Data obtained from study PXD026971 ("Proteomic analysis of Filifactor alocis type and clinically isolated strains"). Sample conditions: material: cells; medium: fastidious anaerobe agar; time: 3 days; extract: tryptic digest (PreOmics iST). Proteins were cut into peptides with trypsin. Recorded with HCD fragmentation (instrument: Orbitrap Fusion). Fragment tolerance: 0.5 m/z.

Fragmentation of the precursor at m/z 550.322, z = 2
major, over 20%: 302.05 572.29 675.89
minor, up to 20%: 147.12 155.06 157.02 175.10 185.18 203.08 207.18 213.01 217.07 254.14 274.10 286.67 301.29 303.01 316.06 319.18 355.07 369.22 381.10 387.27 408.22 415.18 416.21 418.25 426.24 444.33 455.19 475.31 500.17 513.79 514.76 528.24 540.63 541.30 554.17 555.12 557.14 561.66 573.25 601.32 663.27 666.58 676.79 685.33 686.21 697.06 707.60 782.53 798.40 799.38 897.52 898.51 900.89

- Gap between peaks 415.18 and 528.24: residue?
  The residue matching the gap of 113.06 is leucine or isoleucine (L/I), residue mass 113.08.

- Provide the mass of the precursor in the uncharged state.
  The m/z less the proton mass (1.00728), all multiplied by 2, is 1098.629 Da.

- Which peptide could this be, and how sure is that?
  {"SDVLIPGVTAK": "confident, 99%"}

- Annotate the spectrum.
  319.18 y3; 475.31 y5; 572.29 y6; 286.67 y6++; 685.33 y7; 798.40 y8; 897.52 y9; 203.08 b2; 302.05 b3; 415.18 b4; 528.24 b5; 175.10 a2; 387.27 a4; 416.21 b4 M+1; 573.25 y6 M+1; 686.21 y7 M+1; 799.38 y8 M+1; 898.51 y9 M+1